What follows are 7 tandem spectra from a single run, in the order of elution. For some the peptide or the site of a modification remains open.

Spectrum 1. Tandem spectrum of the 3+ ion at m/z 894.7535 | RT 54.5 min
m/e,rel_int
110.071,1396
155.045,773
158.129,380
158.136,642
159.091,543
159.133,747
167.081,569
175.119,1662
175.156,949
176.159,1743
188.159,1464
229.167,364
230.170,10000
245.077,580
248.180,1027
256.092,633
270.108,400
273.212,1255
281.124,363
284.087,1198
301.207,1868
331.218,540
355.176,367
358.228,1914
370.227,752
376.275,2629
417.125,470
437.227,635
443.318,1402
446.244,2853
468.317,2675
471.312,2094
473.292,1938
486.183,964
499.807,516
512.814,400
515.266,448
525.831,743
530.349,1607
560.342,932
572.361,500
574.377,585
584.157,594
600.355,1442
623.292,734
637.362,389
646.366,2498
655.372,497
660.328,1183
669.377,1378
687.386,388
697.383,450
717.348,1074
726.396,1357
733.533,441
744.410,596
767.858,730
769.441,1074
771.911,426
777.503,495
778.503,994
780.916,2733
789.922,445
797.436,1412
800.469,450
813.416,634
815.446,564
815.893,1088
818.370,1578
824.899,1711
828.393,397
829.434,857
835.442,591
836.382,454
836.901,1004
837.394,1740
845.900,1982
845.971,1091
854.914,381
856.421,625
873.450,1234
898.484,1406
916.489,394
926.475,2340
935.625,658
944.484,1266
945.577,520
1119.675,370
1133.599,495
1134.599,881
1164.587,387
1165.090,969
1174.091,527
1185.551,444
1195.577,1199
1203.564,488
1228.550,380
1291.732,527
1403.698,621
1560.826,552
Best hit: [TMT6plex]-AGLES[Phospho]GAEPGDGDS[Phospho]DTTK[TMT6plex]K[TMT6plex]
Conf.: almost certain, 99%
Alternative assignments: n/a
Theoretical neutral mass: 2681.2443 Da | Backbone bonds with an ion: 8 of 18 | Protein: H/ACA ribonucleoprotein complex subunit DKC1 (DKC1, O60832) | Location: 481-499
Fragment assignments:
- 230.170: intact tag
- 270.108: PGD internal
- 273.212: a1
- 301.207: b1
- 358.228: b2
- 376.275: y1
- 443.318: a3
- 468.317: y4^2
- 471.312: b3
- 525.831: y5^2
- 560.342: y6-98^2
- 572.361: a4
- 600.355: b4
- 646.366: y8-98^2
- 669.377: b5-98
- 726.396: b6-98
- 733.533: y2
- 780.916: y11-98^2
- 797.436: b7-98
- 926.475: b8-98
- 935.625: y4
- 1119.675: y6-98
- 1195.577: b11-98
- 1291.732: y8-98
- 1560.826: y11-98

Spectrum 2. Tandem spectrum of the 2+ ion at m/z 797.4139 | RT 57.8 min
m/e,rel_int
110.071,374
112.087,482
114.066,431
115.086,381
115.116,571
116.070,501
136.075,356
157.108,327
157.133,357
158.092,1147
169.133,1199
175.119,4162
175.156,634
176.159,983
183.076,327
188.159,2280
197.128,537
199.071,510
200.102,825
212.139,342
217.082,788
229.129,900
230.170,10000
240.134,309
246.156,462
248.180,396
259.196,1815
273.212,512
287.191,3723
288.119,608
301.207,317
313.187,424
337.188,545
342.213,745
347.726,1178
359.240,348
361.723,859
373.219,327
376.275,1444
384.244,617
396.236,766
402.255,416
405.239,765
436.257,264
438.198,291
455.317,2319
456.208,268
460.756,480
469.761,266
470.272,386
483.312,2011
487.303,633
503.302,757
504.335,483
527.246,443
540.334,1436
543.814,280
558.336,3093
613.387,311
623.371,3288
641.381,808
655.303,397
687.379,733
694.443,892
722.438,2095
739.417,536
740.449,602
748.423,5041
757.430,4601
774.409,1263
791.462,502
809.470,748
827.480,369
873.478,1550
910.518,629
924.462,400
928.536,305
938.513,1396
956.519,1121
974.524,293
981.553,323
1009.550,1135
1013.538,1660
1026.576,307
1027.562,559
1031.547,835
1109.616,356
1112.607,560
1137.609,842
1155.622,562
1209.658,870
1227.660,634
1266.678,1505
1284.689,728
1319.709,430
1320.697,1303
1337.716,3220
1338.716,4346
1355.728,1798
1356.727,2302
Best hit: [TMT6plex]-GPVGT[Phospho]VSEAQLAR
Conf.: highly likely, 95%
Alternative assignments: [TMT6plex]-GPVGTVS[Phospho]EAQLAR [less likely, 5%]
The site of the modification is ambiguous.
Theoretical neutral mass: 1592.8126 Da | Backbone bonds with an ion: 12 of 12 | Protein: Myoferlin (MYOF, Q9NZM1) | Location: 168-180
Fragment assignments (first sequence):
- 112.087: imm. R-17
- 157.108: y1-18
- 158.092: y1-17
- 169.133: PV-28 internal
- 175.119: y1
- 197.128: PV internal
- 199.071: SE-18 internal
- 200.102: AQ internal
- 217.082: SE internal
- 229.129: y2-17
- 230.170: intact tag
- 246.156: y2
- 259.196: a1
- 287.191: b1
- 288.119: SEA internal
- 313.187: AQL internal
- 342.213: y3-17
- 359.240: y3
- 384.244: b2
- 455.317: a3
- 470.272: y4-17
- 483.312: b3
- 487.303: y4
- 540.334: b4
- 558.336: y5
- 623.371: b5-98
- 687.379: y6
- 722.438: b6-98
- 748.423: prec-98^2
- 774.409: y7
- 809.470: b7-98
- 873.478: y8
- 938.513: b8-98
- 956.519: y9-98
- 1009.550: b9-98
- 1013.538: y10-98
- 1112.607: y11-98
- 1137.609: b10-98
- 1209.658: y12-98

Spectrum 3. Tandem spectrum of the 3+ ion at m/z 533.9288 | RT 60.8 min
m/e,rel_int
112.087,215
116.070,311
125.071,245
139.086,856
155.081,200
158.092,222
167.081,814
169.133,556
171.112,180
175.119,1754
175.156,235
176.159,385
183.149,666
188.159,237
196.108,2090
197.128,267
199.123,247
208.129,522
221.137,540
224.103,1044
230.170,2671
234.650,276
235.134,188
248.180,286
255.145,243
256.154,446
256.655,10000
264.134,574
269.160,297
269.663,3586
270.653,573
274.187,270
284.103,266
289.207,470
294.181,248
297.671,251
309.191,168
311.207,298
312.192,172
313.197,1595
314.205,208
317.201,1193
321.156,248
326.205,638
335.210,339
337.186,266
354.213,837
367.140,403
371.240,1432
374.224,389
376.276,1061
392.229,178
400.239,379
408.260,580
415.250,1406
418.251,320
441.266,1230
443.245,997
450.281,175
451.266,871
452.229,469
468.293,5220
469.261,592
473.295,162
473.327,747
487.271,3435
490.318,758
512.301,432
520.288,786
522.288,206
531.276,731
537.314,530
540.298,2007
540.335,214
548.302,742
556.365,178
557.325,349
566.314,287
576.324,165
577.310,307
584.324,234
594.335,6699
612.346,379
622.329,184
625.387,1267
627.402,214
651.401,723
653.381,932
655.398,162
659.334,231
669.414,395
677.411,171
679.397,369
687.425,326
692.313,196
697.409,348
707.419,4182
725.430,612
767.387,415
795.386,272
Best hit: [TMT6plex]-STS[Phospho]PIIGS[Phospho]PPVR
Conf.: almost certain, 98%
Alternative assignments: n/a
Theoretical neutral mass: 1598.7673 Da | Backbone bonds with an ion: 8 of 11 | Protein: Protein PAT1 homolog 1 (PATL1, Q86TB9) | Location: 177-188
Fragment assignments:
- 112.087: imm. R-17
- 158.092: y1-17
- 175.119: y1
- 230.170: intact tag
- 234.650: y4^2
- 269.160: y5-98^2
- 274.187: y2
- 289.207: a1
- 294.181: PPV internal
- 297.671: y6-98^2
- 317.201: b1
- 354.213: y3-17
- 371.240: y3
- 400.239: b2-18
- 418.251: b2
- 450.281: y4-18
- 451.266: y4-17
- 468.293: y4
- 487.271: b3-98
- 537.314: y5-98
- 584.324: b4-98
- 594.335: y6-98
- 692.313: y6
- 697.409: b5-98
- 707.419: y7-98
- 767.387: a5
- 795.386: b5

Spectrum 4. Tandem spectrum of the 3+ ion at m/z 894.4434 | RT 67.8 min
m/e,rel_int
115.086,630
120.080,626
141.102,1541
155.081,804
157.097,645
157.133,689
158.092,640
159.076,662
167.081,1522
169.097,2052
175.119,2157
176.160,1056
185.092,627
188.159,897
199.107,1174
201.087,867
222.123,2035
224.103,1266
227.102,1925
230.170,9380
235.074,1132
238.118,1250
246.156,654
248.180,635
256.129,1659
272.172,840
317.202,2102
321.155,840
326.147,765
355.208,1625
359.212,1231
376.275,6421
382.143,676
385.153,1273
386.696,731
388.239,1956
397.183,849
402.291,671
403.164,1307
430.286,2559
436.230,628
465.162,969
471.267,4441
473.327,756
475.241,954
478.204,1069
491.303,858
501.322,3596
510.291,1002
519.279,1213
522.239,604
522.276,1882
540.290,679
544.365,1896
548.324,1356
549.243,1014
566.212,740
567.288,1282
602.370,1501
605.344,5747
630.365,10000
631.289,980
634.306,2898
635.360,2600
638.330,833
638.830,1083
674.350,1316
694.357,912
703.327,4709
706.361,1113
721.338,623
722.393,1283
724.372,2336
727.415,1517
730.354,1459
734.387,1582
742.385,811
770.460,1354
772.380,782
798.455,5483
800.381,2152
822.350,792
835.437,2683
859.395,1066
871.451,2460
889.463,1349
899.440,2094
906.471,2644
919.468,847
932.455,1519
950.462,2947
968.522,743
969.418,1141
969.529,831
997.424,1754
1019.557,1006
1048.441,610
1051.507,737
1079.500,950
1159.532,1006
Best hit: [TMT6plex]-SLAEPATS[Phospho]PGGNAEALATEGGDK[TMT6plex]
Conf.: more likely than not, 80%
Alternative assignments: [TMT6plex]-SLAEPAT[Phospho]SPGGNAEALATEGGDK[TMT6plex] [less likely, 15%]
The site of the modification is ambiguous.
Protein: Zinc finger and BTB domain-containing protein 17 (ZBTB17, Q13105) | Location: 113-135
Fragment assignments (first sequence):
- 230.170: intact tag
- 246.156: y2^2
- 317.202: b1
- 326.147: PGGN internal
- 376.275: y1
- 397.183: PGGNA internal
- 402.291: a2
- 430.286: b2
- 473.327: a3
- 491.303: y2
- 501.322: b3
- 548.324: y3
- 602.370: a4
- 605.344: y4
- 630.365: b4
- 727.415: b5
- 734.387: y5
- 770.460: a6
- 798.455: b6
- 835.437: y6
- 906.471: y7
- 968.522: b8-98
- 969.529: b8-98 13C
- 1019.557: y8

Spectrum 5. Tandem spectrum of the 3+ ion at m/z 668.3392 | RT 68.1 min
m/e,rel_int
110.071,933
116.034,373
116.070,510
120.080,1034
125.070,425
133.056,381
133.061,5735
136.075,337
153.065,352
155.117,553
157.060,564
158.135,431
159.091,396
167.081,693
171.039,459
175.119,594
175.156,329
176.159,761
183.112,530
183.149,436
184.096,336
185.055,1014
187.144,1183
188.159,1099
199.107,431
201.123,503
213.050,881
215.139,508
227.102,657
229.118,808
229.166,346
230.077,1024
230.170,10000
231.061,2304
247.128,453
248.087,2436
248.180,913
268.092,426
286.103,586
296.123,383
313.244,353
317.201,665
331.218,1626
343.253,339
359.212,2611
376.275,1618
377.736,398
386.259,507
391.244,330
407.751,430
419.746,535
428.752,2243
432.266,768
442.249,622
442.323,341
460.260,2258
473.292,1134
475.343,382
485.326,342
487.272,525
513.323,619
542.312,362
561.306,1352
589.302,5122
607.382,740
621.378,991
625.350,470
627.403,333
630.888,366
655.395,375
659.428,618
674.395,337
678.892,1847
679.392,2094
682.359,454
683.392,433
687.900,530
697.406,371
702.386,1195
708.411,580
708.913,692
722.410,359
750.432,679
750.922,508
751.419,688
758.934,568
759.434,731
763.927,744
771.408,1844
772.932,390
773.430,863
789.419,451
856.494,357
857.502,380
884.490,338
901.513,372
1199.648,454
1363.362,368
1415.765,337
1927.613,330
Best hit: [TMT6plex]-ETEIS[Phospho]LK[TMT6plex]DSTLDN
Conf.: more likely than not, 70%
Alternative assignments: [TMT6plex]-ETEISLK[TMT6plex]DST[Phospho]LDN [less likely, 20%]; [TMT6plex]-ETEISLK[TMT6plex]DS[Phospho]TLDN [less likely, 10%]
The site of the modification is ambiguous.
Protein: PC4 and SFRS1-interacting protein (PSIP1, O75475) | Location: 518-530
Fragment assignments (first sequence):
- 116.034: y1-17
- 133.061: y1
- 230.077: y2-18
- 230.170: intact tag
- 231.061: y2-17
- 248.087: y2
- 331.218: a1
- 359.212: b1
- 432.266: a2
- 442.249: b2-18
- 460.260: b2
- 561.306: a3
- 589.302: b3
- 621.378: b7-98^2
- 674.395: a4
- 678.892: b8-98^2
- 679.392: b8-98^2 13C
- 702.386: b4
- 722.410: b9-98^2
- 772.932: b10-98^2
- 884.490: b6-98

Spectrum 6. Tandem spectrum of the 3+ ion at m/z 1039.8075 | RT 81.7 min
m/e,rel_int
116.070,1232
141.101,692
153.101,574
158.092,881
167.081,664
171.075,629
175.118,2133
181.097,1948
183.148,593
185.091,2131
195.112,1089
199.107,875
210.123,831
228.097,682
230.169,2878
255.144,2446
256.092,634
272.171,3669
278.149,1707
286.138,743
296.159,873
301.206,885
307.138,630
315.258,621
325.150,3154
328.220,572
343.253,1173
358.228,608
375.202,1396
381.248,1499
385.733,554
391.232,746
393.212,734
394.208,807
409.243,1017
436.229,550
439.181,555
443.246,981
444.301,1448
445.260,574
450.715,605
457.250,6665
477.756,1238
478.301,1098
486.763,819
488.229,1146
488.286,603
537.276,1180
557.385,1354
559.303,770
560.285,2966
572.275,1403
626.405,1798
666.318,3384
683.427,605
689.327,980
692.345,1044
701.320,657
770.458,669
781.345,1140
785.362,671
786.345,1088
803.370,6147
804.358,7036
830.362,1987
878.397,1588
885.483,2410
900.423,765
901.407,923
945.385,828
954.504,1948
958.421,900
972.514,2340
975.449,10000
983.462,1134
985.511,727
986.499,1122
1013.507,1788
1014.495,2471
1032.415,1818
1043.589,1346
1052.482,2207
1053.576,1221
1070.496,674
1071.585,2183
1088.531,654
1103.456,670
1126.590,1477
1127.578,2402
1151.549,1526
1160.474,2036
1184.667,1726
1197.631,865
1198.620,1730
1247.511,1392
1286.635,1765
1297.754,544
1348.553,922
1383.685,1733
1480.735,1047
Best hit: [TMT6plex]-LTLS[Phospho]GSDSVILGDTTTSGASDEEDGQPR
Conf.: more likely than not, 70%
Alternative assignments: [TMT6plex]-LTLSGS[Phospho]DSVILGDTTTSGASDEEDGQPR [less likely, 20%]
The site of the modification is ambiguous.
Protein: Serine incorporator 3 (SERINC3, Q13530) | Location: 364-391
Fragment assignments (first sequence):
- 158.092: y1-17
- 175.118: y1
- 230.169: intact tag
- 255.144: y2-17
- 272.171: y2
- 286.138: LGD internal
- 315.258: a1
- 343.253: b1
- 444.301: b2
- 457.250: y4
- 557.385: b3
- 572.275: y5
- 626.405: b4-98
- 683.427: b5-98
- 701.320: y6
- 770.458: b6-98
- 830.362: y7
- 885.483: b7-98
- 945.385: y8
- 972.514: b8-98
- 983.462: b7
- 1032.415: y9
- 1052.482: b8-18
- 1070.496: b8
- 1071.585: b9-98
- 1103.456: y10
- 1151.549: b9-18
- 1160.474: y11
- 1184.667: b10-98
- 1247.511: y12
- 1297.754: b11-98
- 1348.553: y13

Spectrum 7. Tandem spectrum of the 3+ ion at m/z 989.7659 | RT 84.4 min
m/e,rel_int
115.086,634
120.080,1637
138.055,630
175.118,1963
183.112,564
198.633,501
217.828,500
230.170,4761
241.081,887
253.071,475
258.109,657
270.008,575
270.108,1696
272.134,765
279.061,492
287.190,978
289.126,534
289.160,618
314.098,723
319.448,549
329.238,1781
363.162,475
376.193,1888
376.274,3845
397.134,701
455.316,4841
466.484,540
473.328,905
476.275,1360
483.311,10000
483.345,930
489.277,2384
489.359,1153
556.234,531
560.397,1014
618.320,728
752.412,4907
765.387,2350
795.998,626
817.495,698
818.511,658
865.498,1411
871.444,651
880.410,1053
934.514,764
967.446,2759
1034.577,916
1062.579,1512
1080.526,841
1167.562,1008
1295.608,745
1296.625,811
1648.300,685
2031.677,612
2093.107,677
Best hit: [TMT6plex]-GPVPGDLS[Phospho]QTS[Phospho]EDQSLSDFEISNR
Conf.: about even, 60%
Alternative assignments: [TMT6plex]-GPVPGDLS[Phospho]QT[Phospho]SEDQSLSDFEISNR [less likely, 30%]; [TMT6plex]-GPVPGDLSQT[Phospho]S[Phospho]EDQSLSDFEISNR [less likely, 10%]
The site of the modification is ambiguous.
Protein: Sorting nexin-29 (SNX29, Q8TEQ0) | Location: 632-655
Fragment assignments (first sequence):
- 120.080: imm. F
- 175.118: y1
- 230.170: intact tag
- 270.108: PGD internal
- 272.134: y2-17
- 287.190: b1
- 289.160: y2
- 376.193: y3
- 455.316: a3
- 483.311: b3
- 489.277: y4
- 618.320: y5
- 752.412: b6
- 765.387: y6
- 865.498: b7
- 880.410: y7
- 934.514: b8-98
- 967.446: y8
- 1062.579: b9-98
- 1080.526: y9
- 1167.562: y10
- 1295.608: y11

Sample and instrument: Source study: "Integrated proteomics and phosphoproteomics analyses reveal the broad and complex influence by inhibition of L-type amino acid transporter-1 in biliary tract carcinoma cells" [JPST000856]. Sample organism: Homo sapiens. The proteins had been digested by trypsin. The instrument in this experiment was Q Exactive.